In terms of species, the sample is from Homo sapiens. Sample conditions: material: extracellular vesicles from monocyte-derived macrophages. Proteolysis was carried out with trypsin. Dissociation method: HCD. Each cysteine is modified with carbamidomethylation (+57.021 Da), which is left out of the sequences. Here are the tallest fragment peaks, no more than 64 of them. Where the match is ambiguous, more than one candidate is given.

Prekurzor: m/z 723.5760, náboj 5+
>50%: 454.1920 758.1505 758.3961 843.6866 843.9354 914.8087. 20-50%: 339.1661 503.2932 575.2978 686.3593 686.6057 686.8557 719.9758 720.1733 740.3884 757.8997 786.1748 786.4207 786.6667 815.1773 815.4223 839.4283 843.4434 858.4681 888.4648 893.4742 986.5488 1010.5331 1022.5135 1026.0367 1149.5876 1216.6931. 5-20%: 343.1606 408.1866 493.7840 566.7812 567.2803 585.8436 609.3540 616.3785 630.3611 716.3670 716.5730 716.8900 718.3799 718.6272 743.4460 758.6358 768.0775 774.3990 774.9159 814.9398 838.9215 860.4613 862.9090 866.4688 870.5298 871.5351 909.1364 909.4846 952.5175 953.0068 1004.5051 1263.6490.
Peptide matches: {"ELNDIASKPSQEHIFKVEDFDALKDIQNQLK with an M+1 precursor": 0.85, "anything else": 0.15}
Formula: C160H254N42O53
Protein match: Integrin alpha-X (ITGAX, P20702)
Taxon: Homo sapiens
Order taken from the database: E1-K8, P9-I14, F20-D21, A22-L23, Q27-K31
Peak annotations: y5 630.36 | y6 743.45 | y7 858.47 | y8 986.55 | y8++ 493.78 | y10++ 585.84 | y12++ 716.89 | y13++ 774.40 | y14++ 838.92 | y15++ 888.46 | y16++ 952.52 | y17++ 1026.04 | y23+++ 914.81 | b3-H2O 339.17 | b4-H2O 454.19 | b5-H2O 567.28 | precursor-NH3^5 719.98 | internal LND 343.16 | precursor-NH3^5 isotope 720.17 | y14++ isotope 839.43